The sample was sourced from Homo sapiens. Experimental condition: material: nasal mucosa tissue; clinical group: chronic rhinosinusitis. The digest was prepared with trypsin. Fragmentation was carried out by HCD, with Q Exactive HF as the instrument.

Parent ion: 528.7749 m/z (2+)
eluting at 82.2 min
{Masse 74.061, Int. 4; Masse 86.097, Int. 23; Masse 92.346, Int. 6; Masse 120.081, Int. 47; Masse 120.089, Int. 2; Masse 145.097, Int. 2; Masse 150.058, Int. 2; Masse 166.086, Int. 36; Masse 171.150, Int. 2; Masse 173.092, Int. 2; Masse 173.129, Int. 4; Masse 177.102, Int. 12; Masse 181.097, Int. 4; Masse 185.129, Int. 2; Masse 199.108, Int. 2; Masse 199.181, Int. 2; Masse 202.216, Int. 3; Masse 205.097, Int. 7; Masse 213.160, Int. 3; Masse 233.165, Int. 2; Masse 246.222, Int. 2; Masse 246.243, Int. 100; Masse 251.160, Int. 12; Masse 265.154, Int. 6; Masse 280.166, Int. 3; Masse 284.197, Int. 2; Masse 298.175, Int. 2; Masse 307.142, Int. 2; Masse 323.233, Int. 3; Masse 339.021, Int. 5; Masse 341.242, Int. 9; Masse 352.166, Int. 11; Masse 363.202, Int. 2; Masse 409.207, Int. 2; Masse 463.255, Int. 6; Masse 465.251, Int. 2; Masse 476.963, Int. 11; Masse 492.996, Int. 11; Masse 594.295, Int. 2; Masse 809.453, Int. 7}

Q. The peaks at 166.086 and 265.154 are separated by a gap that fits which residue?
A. Gap 99.068: valine (V), residue mass 99.068.

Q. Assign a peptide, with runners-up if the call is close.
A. GFFIEPTVF
How sure: firm

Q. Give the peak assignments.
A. y1 +F = 166.086, y2 +V = 265.154, y4 +PT = 463.255, b2 +GF = 205.097, b3 +F = 352.166, b4 +I = 465.251, b5 +E = 594.295, a2 = 177.102, internal PT-H2O = 181.097, internal PT = 199.108, internal PTV-H2O = 280.166, internal PTV = 298.175, immonium T = 74.061, immonium L/I = 86.097, immonium F = 120.081

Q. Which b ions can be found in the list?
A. b2, b3, b4 and b5.

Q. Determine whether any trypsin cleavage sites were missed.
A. None present.

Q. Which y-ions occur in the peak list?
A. y1, y2 and y4.